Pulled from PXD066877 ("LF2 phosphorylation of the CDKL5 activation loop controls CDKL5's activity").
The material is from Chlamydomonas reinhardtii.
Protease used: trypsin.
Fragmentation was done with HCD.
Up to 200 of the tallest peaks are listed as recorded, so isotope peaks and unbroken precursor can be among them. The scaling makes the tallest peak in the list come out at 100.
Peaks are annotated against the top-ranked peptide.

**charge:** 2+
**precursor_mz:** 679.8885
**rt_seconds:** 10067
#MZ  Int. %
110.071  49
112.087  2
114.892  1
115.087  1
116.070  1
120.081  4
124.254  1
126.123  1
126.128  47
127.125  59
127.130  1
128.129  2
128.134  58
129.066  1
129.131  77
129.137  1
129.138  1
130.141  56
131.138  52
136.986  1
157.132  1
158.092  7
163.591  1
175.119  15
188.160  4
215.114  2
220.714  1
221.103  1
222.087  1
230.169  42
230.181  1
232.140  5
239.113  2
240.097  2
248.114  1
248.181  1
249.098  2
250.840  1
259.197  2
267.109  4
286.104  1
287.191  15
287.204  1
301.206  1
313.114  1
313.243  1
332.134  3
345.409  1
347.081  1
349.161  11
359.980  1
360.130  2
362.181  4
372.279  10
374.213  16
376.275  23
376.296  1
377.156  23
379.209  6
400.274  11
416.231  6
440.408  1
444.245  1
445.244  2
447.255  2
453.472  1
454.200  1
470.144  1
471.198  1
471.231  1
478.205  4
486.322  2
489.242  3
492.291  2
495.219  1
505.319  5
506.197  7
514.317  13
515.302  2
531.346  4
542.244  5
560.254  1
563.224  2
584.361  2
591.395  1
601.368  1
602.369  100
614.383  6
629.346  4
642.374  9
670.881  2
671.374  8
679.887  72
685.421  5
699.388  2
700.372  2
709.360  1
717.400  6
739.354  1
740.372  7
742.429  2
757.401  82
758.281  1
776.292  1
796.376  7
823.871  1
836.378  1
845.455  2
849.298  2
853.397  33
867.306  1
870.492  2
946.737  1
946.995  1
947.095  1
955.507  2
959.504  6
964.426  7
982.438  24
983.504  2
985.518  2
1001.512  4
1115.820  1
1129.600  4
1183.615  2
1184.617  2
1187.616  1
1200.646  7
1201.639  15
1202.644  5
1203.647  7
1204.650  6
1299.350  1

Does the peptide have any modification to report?
Yes. On the peptide: a TMT 6/10/11-plex tag on the N-terminus and a TMT 6/10/11-plex tag on K8.

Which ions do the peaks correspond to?
reporter ion at 126.123; reporter ion at 126.128; reporter ion at 127.125; reporter ion at 127.130; reporter ion at 128.129; reporter ion at 128.134; reporter ion at 129.131; reporter ion at 129.137; reporter ion at 129.138; reporter ion at 130.141; reporter ion at 131.138; intact tag at 230.169; a1 at 259.197; b1 at 287.191; a2 at 372.279; y1 at 376.275; b2 at 400.274; a3 at 486.322; y2 at 505.319; b3 at 514.317; y3-H2O at 584.361; y3 at 602.369; a4 at 614.383; b4 at 642.374; parent-H2O(2+) at 670.881; parent-NH3(2+) at 671.374; parent(2+) at 679.887; y4-H2O at 699.388; y4-NH3 at 700.372; y4 at 717.400; b5-NH3 at 740.372; b5 at 757.401; y5 at 845.455; a7 at 955.507; y6 at 959.504; b7 at 983.504

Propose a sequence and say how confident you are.
(+229.16)-GLNQDPEK(+229.16) - very high

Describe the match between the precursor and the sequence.
Calculation gives m/z 679.8876, hence an error of +1.3 ppm.

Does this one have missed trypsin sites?
Missed sites: 0.

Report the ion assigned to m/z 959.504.
m/z 959.504: y6, the last 6 residues (NQDPEK), charge 1+.